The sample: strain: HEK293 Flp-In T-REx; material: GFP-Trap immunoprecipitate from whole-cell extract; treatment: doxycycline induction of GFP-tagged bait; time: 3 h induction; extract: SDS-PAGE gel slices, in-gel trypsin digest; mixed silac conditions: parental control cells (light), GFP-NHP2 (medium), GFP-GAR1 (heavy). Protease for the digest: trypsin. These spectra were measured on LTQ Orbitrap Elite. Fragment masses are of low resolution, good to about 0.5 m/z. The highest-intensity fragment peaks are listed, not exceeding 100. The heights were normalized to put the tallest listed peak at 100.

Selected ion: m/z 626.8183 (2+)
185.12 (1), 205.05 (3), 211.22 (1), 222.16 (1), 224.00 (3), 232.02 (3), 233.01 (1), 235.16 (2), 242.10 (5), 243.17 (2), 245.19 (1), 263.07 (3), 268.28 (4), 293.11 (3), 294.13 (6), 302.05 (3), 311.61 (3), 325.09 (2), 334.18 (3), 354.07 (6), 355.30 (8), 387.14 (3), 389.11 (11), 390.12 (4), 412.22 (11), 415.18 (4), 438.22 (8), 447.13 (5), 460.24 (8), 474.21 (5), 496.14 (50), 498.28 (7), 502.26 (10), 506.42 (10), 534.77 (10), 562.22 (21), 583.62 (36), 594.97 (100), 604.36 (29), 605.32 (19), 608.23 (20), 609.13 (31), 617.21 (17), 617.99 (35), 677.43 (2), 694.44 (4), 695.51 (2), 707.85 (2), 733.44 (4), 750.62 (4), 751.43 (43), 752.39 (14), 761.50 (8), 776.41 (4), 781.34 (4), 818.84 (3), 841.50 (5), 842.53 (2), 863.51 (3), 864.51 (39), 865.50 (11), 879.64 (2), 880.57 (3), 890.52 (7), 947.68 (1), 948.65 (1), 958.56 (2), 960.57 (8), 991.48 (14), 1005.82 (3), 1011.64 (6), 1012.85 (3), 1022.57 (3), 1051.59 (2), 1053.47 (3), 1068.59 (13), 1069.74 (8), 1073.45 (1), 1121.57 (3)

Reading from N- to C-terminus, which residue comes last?
It is arginine (R).

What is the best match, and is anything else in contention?
#1 SPGM(ox)LEPLGSSR(+6) 99%

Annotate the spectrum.
268.28 -> y2, 355.30 -> y3, 412.22 -> y4, 751.43 -> y7, 864.51 -> y8, 1011.64 -> y9, 506.42 -> y9++, 1068.59 -> y10, 534.77 -> y10++, 583.62 -> y11++, 185.12 -> b2, 242.10 -> b3, 389.11 -> b4, 502.26 -> b5, 841.50 -> b8, 604.36 -> y6-H2O, 733.44 -> y7-H2O, 1051.59 -> y10-NH3, 474.21 -> a5, 617.99 -> prec-H2O++, 390.12 -> b4 isotope, 752.39 -> y7 isotope, 842.53 -> b8 isotope, 865.50 -> y8 isotope, 1069.74 -> y10 isotope